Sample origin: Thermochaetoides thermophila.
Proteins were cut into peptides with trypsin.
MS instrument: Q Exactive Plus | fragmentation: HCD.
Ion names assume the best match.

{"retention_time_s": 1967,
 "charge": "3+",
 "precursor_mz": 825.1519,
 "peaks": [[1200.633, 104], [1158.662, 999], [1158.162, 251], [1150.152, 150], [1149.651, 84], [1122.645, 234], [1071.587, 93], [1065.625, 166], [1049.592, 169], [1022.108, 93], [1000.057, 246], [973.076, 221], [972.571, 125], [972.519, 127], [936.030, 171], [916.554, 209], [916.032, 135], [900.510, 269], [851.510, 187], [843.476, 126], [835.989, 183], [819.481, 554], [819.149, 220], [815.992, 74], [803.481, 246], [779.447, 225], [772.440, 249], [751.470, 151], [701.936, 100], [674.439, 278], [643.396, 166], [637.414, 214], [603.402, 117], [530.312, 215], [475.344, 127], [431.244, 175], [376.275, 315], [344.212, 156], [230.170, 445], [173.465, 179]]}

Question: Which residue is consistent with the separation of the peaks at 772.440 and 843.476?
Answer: Gap 71.036: alanine (A), residue mass 71.037.

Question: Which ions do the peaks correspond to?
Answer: 376.275 (y1 +K[TMT6plex]) | 475.344 (y2 +V) | 603.402 (y3 +Q) | 674.439 (y4 +A) | 803.481 (y5 +E) | 637.414 (y7++ +K[TMT6plex]L) | 701.936 (y8++ +E) | 751.470 (y9++ +V) | 815.992 (y10++ +E) | 851.510 (y11++ +A) | 916.032 (y12++ +E) | 972.571 (y13++ +L) | 1022.108 (y14++ +V) | 1065.625 (y15++ +S) | 344.212 (b1 +[TMT6plex]-N) | 431.244 (b2 +S) | 530.312 (b3 +V) | 643.396 (b4 +L) | 772.440 (b5 +E) | 843.476 (b6 +A) | 972.519 (b7 +E) | 1071.587 (b8 +V) | 1200.633 (b9 +E) | 779.447 (b10++ +K[TMT6plex]) | 835.989 (b11++ +L) | 900.510 (b12++ +E) | 936.030 (b13++ +A) | 1000.057 (b14++ +Q) | 1049.592 (b15++ +V) | 819.149 (parent-H2O+++) | 819.481 (parent-NH3+++) | 230.170 (cleaved tag) | 973.076 (y13++ 13C)

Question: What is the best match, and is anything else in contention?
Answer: [TMT6plex]-NSVLEAEVEK[TMT6plex]LEAQVK[TMT6plex]
Match confidence: 0.99
Other candidates: none